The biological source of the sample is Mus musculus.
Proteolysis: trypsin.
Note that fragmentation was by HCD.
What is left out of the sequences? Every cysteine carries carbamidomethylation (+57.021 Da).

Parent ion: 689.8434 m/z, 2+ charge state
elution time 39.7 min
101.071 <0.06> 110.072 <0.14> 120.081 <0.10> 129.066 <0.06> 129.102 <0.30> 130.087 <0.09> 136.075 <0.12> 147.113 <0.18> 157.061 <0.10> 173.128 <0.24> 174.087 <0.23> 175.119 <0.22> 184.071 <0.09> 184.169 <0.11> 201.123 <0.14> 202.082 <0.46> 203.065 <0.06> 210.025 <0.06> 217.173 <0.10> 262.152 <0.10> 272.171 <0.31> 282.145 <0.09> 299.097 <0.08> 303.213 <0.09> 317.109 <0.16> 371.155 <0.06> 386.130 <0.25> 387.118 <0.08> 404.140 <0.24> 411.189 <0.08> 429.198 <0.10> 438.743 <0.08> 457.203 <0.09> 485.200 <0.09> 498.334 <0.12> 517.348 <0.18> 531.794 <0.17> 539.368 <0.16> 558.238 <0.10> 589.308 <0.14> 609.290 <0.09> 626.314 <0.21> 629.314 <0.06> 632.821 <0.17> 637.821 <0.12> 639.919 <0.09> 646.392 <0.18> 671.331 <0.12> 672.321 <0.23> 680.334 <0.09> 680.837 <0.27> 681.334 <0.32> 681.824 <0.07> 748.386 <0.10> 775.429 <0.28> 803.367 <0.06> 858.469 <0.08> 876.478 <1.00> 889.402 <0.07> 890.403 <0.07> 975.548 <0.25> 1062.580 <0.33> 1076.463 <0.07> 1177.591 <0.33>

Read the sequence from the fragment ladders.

Given a precursor m/z of 689.8434 and a charge of 2+, the neutral mass equals 1377.672 Da.

y ladder from the C-terminus, baseline water + proton = 19.018:
y1 147.113: +128.095 = K
y2 303.213: +156.100 = R
y4 517.348: +214.135 = tentatively L/I + T, order unknown
y5 646.392: +129.044 = E
y6 775.429: +129.037 = E
y7 876.478: +101.049 = T
y8 975.548: +99.070 = V
y9 1062.580: +87.032 = S
y10 1177.591: +115.011 = D
The last y ion falls 201.09 short of MH+, which corresponds to tentatively N + S, order unknown

b ions read from the N-terminal end; the starting point is a proton (1.007):
b2 202.082: +201.075 = tentatively N + S, order unknown
b3 317.109: +115.027 = D
b4 404.140: +87.031 = S
b 1076.463: +672.323 = an open gap
What remains between the final b ion and the whole peptide (MH+, less water)? 284.21 = tentatively K + R, order unknown

Reading, N- to C-terminus: (201.075 Da)DSVTEE(214.135 Da)RK (unresolved stretches are given as masses).

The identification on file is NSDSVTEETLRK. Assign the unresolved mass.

- NS: calculated 201.075, observed 201.075
- TL: calculated 214.132, observed 214.135
Calculated mass 1377.674 Da; observed 1377.672 Da.

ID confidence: 0.99
Annotated peaks:
  876.478 y7
  202.082 b2
  1062.580 y9
  1177.591 y10
  681.334 prec-NH3 2+
  129.102 y1-H2O
  775.429 y6
  680.837 prec-H2O 2+
  386.130 b4-H2O
  975.548 y8
  404.140 b4
  173.128 internal-VT-CO
  174.087 a2
  646.392 y5
  147.113 y1
  517.348 y4
  531.794 y9 2+
  632.821 y11 2+
  317.109 b3
  589.308 y10 2+
  201.123 internal-VT
  485.200 b5-H2O
  130.087 y1-NH3
  184.071 b2-H2O
  303.213 y2
  387.118 b4-NH3
  299.097 b3-H2O
  438.743 y7 2+
  858.469 y7-H2O
  1076.463 b10
  203.065 internal-SD